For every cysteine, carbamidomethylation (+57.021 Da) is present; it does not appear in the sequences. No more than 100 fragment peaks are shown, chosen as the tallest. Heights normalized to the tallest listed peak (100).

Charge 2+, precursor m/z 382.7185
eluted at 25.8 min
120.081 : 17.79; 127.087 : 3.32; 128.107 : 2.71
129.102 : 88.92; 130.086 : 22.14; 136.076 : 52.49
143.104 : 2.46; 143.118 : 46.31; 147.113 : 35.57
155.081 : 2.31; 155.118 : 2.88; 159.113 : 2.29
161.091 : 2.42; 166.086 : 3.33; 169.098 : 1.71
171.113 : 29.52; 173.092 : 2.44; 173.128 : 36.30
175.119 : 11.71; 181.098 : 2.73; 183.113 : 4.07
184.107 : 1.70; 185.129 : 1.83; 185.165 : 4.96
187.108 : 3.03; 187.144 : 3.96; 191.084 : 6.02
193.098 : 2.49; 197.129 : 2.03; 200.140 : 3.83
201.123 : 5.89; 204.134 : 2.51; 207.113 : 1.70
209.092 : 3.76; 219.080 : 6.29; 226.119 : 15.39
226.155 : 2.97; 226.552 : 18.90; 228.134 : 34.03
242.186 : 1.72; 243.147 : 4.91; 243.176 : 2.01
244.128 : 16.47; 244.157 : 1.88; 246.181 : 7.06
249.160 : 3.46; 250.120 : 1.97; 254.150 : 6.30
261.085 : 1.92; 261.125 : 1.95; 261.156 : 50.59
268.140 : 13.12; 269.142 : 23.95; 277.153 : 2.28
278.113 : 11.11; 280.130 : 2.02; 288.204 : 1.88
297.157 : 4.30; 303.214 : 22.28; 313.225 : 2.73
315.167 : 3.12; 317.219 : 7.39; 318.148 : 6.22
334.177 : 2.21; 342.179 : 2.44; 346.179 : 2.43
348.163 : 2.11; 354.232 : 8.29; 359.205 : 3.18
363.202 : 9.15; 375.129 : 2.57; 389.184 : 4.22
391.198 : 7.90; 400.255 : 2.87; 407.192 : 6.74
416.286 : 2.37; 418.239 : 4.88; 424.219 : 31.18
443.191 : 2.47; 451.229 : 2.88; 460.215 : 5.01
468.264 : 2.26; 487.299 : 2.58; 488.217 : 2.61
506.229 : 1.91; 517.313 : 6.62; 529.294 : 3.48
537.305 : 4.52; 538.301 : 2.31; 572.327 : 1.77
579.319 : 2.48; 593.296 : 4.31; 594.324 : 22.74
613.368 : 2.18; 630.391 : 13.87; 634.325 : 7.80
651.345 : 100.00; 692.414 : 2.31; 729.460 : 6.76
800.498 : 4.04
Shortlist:
1) LGGLYNK - 0.99
Mods: none
Molecular formula: C35H57N9O10
Calculated mass: 763.4228 Da
Precursor mass error: -0.5 ppm
Share of listed intensity explained: 59%
Bond coverage: 6 of 6
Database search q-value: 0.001
Source protein: Lipid A core-O-antigen ligase-like enyme (Ferpe_0250, H9UA53)
Organism: Fervidobacterium pennivorans
Precursor neutral mass: 763.422 Da
Stretches of unproven order: none
Labelled peaks:
* 129.102 = y1-H2O
* 130.086 = y1-NH3
* 136.076 = imm. Y
* 143.118 = a2
* 147.113 = y1
* 171.113 = b2
* 200.140 = a3
* 228.134 = b3
* 243.147 = y2-H2O
* 244.128 = y2-NH3
* 249.160 = int(LY-CO)
* 250.120 = int(YN-CO)
* 261.156 = y2
* 277.153 = int(LY)
* 278.113 = int(YN)
* 334.177 = int(GLY)
* 391.198 = int(LYN)
* 407.192 = y3-NH3
* 424.219 = y3
* 537.305 = y4
* 594.324 = y5
* 634.325 = y6-NH3
* 651.345 = y6
Probably co-isolated: TVM(+15.99)AVLVDKR/3 at m/z 383.22, with y1 175.119, b2 201.123, y2 303.214, y3 418.239, y4 517.313, y5 630.391, y6 729.460, y7 800.498

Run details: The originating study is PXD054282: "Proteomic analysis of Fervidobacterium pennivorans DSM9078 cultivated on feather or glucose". The material is from Fervidobacterium pennivorans DSM 9078. Sample details: strain: DSM 9078; genome: CP003260. Proteolytic enzyme: trypsin. The measurements were made on Orbitrap Exploris 480.